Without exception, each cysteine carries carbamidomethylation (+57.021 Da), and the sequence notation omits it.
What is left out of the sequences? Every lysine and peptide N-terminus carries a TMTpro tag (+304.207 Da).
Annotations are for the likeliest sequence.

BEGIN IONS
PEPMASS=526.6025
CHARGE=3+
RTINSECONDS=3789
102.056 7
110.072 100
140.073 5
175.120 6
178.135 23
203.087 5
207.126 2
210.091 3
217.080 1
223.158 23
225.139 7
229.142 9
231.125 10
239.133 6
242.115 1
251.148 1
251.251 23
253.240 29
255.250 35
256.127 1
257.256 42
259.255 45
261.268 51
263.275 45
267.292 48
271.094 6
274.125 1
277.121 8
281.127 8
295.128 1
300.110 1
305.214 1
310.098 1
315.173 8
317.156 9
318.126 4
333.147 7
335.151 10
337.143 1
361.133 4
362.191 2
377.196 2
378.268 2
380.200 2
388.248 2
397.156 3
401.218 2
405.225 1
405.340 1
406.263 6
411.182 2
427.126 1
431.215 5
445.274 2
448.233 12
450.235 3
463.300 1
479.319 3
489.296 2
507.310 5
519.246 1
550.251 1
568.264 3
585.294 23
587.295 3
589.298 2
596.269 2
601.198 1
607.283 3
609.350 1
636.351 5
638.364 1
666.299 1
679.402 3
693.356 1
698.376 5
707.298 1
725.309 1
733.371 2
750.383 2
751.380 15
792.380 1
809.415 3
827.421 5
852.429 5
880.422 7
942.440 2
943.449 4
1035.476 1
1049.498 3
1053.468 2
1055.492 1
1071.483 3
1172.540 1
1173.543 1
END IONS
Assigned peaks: imm E (102.056); imm H (110.072); y1 (175.120); cleaved tag (305.214); y2-NH3 (318.126); y2 (335.151); a1 (378.268); b1 (406.263); internal HIC (411.182); y3 (448.233); a2 (479.319); b2-H2O (489.296); b2 (507.310); y4-NH3 (568.264); y4 (585.294); b3 (636.351); y5 (698.376); b4-H2O (733.371); b4 (751.380); y6-H2O (809.415); y6 (827.421); a5 (852.429); b5 (880.422); y7 (942.440); y8-H2O (1053.468); y8 (1071.483); y9 (1172.540); y9 13C (1173.543)
Peptide: TTEDELHICR
P(correct): 0.99
Other possibilities: none found
Mods: only the fixed ones
Elemental formula: C59[13C]7H109N17[15N]2O23S
Theoretical neutral mass: 1576.7840 Da
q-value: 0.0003
Neutral mass: 1576.786 Da
Stretches of unproven order: none

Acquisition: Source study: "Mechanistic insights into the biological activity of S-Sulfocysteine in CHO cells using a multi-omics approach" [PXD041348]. Organism(s): Cricetulus griseus. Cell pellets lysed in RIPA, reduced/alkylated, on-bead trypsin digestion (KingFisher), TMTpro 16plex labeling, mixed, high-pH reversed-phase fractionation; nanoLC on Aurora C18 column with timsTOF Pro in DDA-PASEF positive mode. Conditions of this sample: run type: fraction series; strain: CHO-K1 GS; material: cells; extract: tryptic peptides, high pH reversed-phase fraction; fraction: fraction 1. Proteins were subjected to digestion with trypsin. The instrument in this experiment was timsTOF Pro.